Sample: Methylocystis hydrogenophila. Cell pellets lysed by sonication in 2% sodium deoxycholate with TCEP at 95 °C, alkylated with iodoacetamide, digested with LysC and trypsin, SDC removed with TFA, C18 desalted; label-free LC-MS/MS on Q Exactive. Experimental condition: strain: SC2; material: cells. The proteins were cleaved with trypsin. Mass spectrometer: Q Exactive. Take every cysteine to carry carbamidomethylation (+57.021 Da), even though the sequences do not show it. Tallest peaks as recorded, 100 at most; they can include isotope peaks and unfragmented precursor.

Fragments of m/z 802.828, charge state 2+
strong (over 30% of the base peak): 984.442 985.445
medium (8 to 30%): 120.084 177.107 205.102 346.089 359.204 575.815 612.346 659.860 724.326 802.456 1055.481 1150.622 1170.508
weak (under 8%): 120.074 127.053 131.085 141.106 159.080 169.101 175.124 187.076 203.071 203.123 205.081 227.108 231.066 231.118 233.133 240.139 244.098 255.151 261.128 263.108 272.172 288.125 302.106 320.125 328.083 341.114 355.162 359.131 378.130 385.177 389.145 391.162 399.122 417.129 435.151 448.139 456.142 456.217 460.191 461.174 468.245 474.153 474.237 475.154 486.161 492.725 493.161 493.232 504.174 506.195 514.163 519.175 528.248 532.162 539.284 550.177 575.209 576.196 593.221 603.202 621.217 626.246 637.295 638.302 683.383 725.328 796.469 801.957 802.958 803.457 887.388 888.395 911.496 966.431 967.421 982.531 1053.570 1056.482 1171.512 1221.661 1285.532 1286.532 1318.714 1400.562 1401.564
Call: GFDDDAPYSYDSPR
Confidence: firm, 99%
Modified residues: none
Molecular formula: C70H93N17O27
Monoisotopic mass: 1603.6427 Da
Intensity explained: 51%
Bonds covered: 10 of 13
Precursor neutral mass: 1603.641 Da
Interpreted peaks: y8 (984.442), y8 iso1 (985.445), y9 (1055.481), y3 (359.204), y6 (724.326), y10 (1170.508), internal DDD (346.089), y7 (887.388), y12 (1400.562), y8^2 (492.725), y9 iso1 (1056.482), b3 (320.125), y5 (637.295), y11 (1285.532), y2 (272.172), b4 (435.151), y12 iso1 (1401.564), b5-H2O (532.162), b6 (621.217), y10 iso1 (1171.512), y11 iso1 (1286.532), internal FDD (378.130), b6-H2O (603.202), y4-H2O (456.217), y6 iso1 (725.328), y7 iso1 (888.395), b5 (550.177), y8-H2O (966.431), y8-NH3 (967.421), internal PYSYD (626.246), a6 (593.221), y9^2 (528.248), y5 iso1 (638.302)